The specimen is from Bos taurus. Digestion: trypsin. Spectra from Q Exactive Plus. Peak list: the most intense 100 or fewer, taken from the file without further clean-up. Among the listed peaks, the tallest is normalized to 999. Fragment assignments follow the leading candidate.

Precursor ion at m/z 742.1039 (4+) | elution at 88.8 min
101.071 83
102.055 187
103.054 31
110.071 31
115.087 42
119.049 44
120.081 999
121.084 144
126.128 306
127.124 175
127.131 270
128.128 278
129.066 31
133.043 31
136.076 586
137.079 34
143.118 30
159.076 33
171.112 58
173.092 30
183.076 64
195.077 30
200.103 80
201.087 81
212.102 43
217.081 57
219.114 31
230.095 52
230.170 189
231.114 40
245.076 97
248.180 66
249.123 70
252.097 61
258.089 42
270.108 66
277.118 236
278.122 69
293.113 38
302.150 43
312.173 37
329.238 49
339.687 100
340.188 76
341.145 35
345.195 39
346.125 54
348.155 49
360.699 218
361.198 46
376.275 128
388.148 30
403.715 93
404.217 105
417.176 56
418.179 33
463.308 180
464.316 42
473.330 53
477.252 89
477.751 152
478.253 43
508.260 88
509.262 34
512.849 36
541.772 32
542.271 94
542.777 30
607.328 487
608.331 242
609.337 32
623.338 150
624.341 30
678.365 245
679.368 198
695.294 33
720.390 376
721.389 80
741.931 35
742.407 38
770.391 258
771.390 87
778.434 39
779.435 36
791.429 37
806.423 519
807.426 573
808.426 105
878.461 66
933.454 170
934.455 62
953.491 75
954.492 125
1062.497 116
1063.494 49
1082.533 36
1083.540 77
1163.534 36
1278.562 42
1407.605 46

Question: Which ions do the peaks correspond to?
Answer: 376.275 [y1 +K[+229.1629]]; 463.308 [y2 +S]; 623.338 [y3 +C[+57.0215]]; 312.173 [y3(2+)]; 720.390 [y4 +P]; 360.699 [y4(2+)]; 791.429 [y5 +A]; 878.461 [y6 +S]; 329.238 [b1 +[+229.1629]-V]; 607.328 [b3 +YD]; 770.391 [b4 +Y]; 933.454 [b5 +Y]; 1062.497 [b6 +E]; 1163.534 [b7 +T]; 1278.562 [b8 +D]; 1407.605 [b9 +E]; 143.118 [AV-CO internal]; 159.076 [SA internal]; 171.112 [AV internal]; 173.092 [AE-CO internal]; 183.076 [AE-H2O internal]; 201.087 [AE internal]; 217.081 [TD internal]; 219.114 [FA internal]; 230.095 [PC[+57.0215]-CO internal]; 245.076 [DE internal]; 249.123 [EF-CO internal]; 258.089 [PC[+57.0215] internal]; 277.118 [EF internal]; 293.113 [YE internal]; 346.125 [ETD internal]; 348.155 [EFA internal]; 102.055 [imm. E]; 120.081 [imm. F]; 133.043 [imm. C(cam)]; 136.076 [imm. Y]; 230.170 [cleaved tag]; 126.128 [reporter ion]; 127.124 [reporter ion]; 127.131 [reporter ion]; 128.128 [reporter ion]; 121.084 [imm. F isotope]; 137.079 [imm. Y isotope]; 278.122 [EF internal isotope]; 361.198 [y4(2+) isotope]; 608.331 [b3 isotope]; 609.337 [b3 2nd isotope]; 624.341 [y3 isotope]; 721.389 [y4 isotope]; 771.390 [b4 isotope]; 934.455 [b5 isotope]; 1063.494 [b6 isotope]

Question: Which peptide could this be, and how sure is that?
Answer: [+229.1629]-VYDYYETDEFAVAEYSAPC[+57.0215]SK[+229.1629] [firm]

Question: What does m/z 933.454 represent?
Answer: What appears at m/z 933.454 is b5, namely the first 5 residues (VYDYY), charge 1+.

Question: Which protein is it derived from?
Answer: Alpha-2-macroglobulin (A2M, Q7SIH1), residues 1485 to 1505.